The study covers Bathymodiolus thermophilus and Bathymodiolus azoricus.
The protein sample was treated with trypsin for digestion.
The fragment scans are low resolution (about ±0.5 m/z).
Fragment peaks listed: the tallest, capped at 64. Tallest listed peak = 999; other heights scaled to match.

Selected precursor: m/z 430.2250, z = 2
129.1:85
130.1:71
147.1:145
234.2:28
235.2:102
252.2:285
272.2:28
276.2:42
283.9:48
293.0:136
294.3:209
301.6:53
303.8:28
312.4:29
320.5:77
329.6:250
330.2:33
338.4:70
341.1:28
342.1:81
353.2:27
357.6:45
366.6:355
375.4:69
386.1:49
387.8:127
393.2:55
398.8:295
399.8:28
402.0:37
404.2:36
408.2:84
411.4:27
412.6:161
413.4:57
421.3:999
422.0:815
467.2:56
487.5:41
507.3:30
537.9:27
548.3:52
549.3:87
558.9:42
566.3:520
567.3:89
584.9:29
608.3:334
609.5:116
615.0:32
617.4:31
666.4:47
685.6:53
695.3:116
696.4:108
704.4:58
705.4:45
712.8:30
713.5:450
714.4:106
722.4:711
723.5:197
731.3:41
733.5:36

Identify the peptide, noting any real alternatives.
HNTNVFK, probability 99%

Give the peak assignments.
mz,ion
129.1,y1-H2O
147.1,y1
234.2,b2-H2O
235.2,b2-NH3
252.2,b2
276.2,y2-H2O
294.3,y2
353.2,b3
375.4,y3-H2O
393.2,y3
421.3,precursor-H2O^2
467.2,b4
507.3,y4
548.3,b5-H2O
549.3,b5-NH3
566.3,b5
567.3,b5+i
608.3,y5
609.5,y5+i
695.3,b6-H2O
704.4,y6-H2O
713.5,b6
714.4,b6+i
722.4,y6
723.5,y6+i

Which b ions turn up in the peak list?
b2, b3, b4, b5 and b6.

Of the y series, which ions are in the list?
y1, y2, y3, y4, y5 and y6.